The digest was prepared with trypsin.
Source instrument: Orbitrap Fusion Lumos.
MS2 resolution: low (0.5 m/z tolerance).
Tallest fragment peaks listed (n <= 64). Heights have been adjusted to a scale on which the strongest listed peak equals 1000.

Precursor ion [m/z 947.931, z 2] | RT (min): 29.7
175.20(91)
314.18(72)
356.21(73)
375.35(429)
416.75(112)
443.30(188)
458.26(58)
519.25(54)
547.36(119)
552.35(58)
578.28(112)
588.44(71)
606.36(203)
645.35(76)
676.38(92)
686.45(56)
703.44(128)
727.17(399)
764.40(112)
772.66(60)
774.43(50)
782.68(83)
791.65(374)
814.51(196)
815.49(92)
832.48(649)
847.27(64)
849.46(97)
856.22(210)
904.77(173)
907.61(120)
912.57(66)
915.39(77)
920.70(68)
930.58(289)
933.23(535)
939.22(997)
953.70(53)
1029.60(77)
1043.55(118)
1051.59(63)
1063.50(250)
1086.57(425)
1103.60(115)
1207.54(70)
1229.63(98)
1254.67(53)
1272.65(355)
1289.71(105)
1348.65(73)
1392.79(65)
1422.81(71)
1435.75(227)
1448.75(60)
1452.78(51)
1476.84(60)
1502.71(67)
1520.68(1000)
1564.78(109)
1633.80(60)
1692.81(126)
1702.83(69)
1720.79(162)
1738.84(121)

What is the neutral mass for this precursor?
In daltons, 1893.847, from (m/z − 1.00728) × 2.

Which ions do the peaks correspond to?
175.20: y1 +R; 375.35: y3 +LS; 547.36: y5 +GD; 703.44: y6 +R; 832.48: y7 +E; 1103.60: y10 +GVD; 552.35: y10^2; 1289.71: y11 +W; 645.35: y11^2; 1452.78: y12 +Y; 727.17: y12^2; 791.65: y13^2 +E; 856.22: y14^2 +E; 904.77: y15^2 +P; 314.18: b3 +SPE; 443.30: b4 +E; 606.36: b5 +Y; 849.46: b7 +WG; 1063.50: b9 +VD; 1348.65: b11 +ER; 1520.68: b13 +GD; 1633.80: b14 +L; 1720.79: b15 +S; 686.45: y6-NH3; 814.51: y7-H2O; 1029.60: y9-NH3; 1086.57: y10-NH3; 1272.65: y11-NH3; 1435.75: y12-NH3; 1564.78: y13-NH3; 588.44: b5-H2O; 774.43: b6-H2O; 1502.71: b13-H2O; 1702.83: b15-H2O; 578.28: a5; 764.40: a6; 930.58: y8-NH3 or b8-H2O; 1692.81: y14-H2O or a15; 939.22: precursor-H2O^2

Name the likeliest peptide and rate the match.
SPEEYWGVDERGDLSR
Conf.: 99%

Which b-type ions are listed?
b3, b4, b5, b7, b9, b11, b13, b14 and b15.

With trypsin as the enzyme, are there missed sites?
Yes, 1: after R11.